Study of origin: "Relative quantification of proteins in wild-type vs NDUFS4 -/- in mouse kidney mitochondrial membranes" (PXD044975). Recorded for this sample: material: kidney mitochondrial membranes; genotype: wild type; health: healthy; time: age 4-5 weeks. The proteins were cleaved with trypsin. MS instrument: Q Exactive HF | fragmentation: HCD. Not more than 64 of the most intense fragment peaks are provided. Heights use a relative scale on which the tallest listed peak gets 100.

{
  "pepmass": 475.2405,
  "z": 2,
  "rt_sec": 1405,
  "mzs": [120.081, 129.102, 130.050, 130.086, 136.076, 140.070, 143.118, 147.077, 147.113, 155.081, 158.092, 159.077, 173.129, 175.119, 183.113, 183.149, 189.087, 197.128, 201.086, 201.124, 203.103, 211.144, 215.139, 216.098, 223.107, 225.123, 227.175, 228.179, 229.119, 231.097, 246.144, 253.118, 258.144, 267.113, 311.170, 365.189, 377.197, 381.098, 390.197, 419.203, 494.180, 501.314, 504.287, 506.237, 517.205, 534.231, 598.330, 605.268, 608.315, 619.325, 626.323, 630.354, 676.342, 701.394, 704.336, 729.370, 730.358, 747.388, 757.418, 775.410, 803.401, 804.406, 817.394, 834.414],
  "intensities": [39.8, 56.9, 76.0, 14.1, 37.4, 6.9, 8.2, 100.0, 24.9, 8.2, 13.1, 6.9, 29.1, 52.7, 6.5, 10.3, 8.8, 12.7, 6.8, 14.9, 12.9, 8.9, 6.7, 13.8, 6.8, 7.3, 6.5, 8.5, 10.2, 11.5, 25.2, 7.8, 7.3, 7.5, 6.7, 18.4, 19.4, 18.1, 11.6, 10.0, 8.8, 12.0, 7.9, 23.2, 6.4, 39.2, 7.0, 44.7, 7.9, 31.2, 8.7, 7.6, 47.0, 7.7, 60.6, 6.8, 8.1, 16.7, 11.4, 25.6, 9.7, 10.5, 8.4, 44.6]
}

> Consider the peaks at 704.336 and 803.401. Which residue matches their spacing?
The separation is 99.065, consistent with valine (V) at residue mass 99.068.

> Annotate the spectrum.
147.077 = y1 +Q; 246.144 = y2 +V; 419.203 = b3 +RFD; 534.231 = b4 +D; 605.268 = b5 +A; 704.336 = b6 +V; 803.401 = b7 +V; 130.050 = y1-NH3; 229.119 = y2-NH3; 517.205 = b4-NH3; 506.237 = a4; 676.342 = a6; 775.410 = a7; 120.081 = Imm-F

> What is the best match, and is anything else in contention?
RFDDAVVQ (confidence 0.98)